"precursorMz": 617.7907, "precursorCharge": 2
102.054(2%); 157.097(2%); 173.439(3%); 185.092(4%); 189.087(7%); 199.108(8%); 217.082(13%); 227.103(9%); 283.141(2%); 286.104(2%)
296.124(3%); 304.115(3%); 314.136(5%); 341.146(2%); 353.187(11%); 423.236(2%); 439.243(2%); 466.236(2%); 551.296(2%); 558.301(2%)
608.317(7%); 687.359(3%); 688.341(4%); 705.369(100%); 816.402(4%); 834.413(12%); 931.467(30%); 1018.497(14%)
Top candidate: SESPEPGQRTF
P(correct): 99%
Formula: C52H79N15O20
Precursor mass error: +3.5 ppm
Intensity explained: 98%
Protein's organism: Homo sapiens
Order taken from the database: S1-E2, R9-F11
Interpreted peaks:
102.054: imm. E
157.097: int SP-CO
185.092: int SP
189.087: a2+
199.108: int PE-CO
217.082: b2+
227.103: int PE
283.141: int PGQ
286.104: b3-H2O+
296.124: int ESP-H2O
304.115: b3+
314.136: int ESP
353.187: y6++
423.236: y3+
439.243: int PGQR
466.236: y8++
551.296: y4+
608.317: y5+
687.359: y6-H2O+
688.341: y6-NH3+
705.369: y6+
816.402: y7-H2O+
834.413: y7+
931.467: y8+
1018.497: y9+

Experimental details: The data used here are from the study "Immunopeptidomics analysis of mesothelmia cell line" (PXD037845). The material is from Homo sapiens. No protease was used to prepare these peptides. Instrument for these spectra: Orbitrap Fusion.